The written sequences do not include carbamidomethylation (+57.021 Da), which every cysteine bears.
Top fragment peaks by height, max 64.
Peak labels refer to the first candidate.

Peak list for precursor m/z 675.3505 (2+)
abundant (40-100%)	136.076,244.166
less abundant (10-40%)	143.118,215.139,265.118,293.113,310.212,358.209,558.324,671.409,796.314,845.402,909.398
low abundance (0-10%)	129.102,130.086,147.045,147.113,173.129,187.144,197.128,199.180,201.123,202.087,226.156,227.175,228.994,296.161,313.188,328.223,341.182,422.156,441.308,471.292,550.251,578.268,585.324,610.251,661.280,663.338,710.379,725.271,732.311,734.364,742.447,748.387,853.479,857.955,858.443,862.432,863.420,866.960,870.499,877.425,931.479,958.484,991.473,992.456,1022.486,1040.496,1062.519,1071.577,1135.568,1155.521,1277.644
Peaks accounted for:
147.113: y1 +K
610.251: y5
725.271: y6 +D
796.314: y7 +A
909.398: y8 +L
1022.486: y9 +L
1135.568: y10 +I
215.139: b2 +LT
328.223: b3 +I
441.308: b4 +L
129.102: y1-H2O
130.086: y1-NH3
661.280: y6-CH4SO
845.402: y8-CH4SO
958.484: y9-CH4SO
197.128: b2-H2O
310.212: b3-H2O
187.144: a2
Sequence: LTILLADNSM[Oxidation]DK, probability 0.99
PTMs: oxidation on M10
Chemical formula: C57H100N14O21S
Precursor error: -3.2 ppm
Explained intensity: 24%
Precursor neutral mass: 1348.686 Da

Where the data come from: Sample conditions: organism: Metallosphaera javensis; material: whole cells; treatment: none (host monoculture). Enzymatic digestion was performed using trypsin. How were the spectra acquired? On Orbitrap Exploris 480, using HCD.